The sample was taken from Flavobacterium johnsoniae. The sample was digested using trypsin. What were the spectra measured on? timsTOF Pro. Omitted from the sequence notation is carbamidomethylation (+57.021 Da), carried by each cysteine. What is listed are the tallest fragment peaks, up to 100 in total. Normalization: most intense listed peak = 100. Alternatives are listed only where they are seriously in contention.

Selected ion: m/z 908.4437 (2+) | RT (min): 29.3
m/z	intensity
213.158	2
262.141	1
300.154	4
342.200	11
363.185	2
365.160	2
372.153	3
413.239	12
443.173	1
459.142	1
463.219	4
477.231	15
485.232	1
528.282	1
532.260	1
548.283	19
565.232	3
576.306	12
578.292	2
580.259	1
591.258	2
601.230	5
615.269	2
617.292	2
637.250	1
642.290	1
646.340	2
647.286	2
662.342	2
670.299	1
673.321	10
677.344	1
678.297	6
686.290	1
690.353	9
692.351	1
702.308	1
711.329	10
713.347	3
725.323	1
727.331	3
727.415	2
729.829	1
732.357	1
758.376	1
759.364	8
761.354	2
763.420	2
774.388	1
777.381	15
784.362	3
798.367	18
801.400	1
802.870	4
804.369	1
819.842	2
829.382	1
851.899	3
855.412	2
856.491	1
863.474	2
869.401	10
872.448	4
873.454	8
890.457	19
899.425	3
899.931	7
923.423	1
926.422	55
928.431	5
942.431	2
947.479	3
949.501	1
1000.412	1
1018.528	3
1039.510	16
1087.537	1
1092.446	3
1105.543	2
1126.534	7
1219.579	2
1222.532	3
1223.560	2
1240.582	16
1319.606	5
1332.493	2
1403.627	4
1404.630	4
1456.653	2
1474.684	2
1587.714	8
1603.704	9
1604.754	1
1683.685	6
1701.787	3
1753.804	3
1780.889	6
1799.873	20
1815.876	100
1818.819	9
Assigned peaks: 262.14 (y(2)), 363.19 (y(3)), 477.23 (y(4)), 711.33 (y(6)), 798.37 (y(7)), 869.40 (y(8)), 926.42 (y(9)), 1039.51 (y(10)), 1126.53 (y(11)), 1240.58 (y(12)), 1403.63 (y(13)), 1474.68 (y(14)), 1603.70 (y(15)), 851.90 (y(16)^2), 213.16 (b(2)), 342.20 (b(3)), 413.24 (b(4)), 576.31 (b(5)), 690.35 (b(6)), 777.38 (b(7)), 890.46 (b(8)), 947.48 (b(9)), 1018.53 (b(10)), 1105.54 (b(11)), 1223.56 (y(12)-NH3), 1456.65 (y(14)-H2O), 673.32 (b(6)-NH3), 759.36 (b(7)-H2O), 872.45 (b(8)-H2O), 1087.54 (b(11)-H2O), 899.43 (p-H2O^2), 899.93 (p-NH3^2), 1815.88 (p), 300.15 (internal VEA), 463.22 (internal VEAY), 1404.63 (y(13) M+1)
Peptide call: IVEAYNSIGASYANTDK (0.75); or VIEAYNSIGASYANTDK (0.25)
The fragments do not clearly separate these candidates.